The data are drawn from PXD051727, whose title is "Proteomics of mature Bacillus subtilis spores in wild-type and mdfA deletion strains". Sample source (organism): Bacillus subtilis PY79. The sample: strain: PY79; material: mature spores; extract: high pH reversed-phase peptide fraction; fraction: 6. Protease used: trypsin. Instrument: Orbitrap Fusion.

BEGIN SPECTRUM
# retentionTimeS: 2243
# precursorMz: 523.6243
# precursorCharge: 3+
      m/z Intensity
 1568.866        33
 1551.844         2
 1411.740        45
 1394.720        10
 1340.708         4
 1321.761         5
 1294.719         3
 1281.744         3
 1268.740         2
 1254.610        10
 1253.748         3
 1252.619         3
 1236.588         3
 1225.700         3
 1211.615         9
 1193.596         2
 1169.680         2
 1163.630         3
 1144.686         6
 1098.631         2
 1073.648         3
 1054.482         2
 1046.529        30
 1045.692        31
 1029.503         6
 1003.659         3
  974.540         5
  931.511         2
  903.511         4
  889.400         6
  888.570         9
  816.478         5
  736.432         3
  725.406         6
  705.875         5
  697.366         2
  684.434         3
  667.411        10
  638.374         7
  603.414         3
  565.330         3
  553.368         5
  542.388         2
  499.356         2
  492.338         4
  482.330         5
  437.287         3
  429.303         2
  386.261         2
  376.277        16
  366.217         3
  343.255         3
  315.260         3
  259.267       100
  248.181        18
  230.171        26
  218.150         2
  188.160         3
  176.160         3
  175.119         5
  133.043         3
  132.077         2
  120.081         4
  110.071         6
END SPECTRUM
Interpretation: (+229.16)-LRANC(+57.02)SDFK(+229.16)
Estimated confidence: 99%
Modifications: a TMT 6/10/11-plex tag on the N-terminus, carbamidomethylation on C5 and a TMT 6/10/11-plex tag on K9; Calculated mass: 1567.8546 Da; Backbone bonds with an ion: 7 of 8; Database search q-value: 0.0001; Source protein: Cell wall hydrolase CwlJ (cwlJ, P42249); Residues the ladder does not order: A3-N4
Fragment annotation: Imm-F (120.081) | Imm-C(cam) (133.043) | cleaved tag (230.171) | a_1 (315.260) | b_1 (343.255) | y_1 (376.277) | b_2-NH3 (482.330) | b_2 (499.356) | b_3-NH3 (553.368) | y_3 (638.374) | b_4-NH3 (667.411) | b_4 (684.434) | y_4 (725.406) | b_7-NH3 (1029.503) | b_7 (1046.529) | b_8 (1193.596) | precursor (1568.866)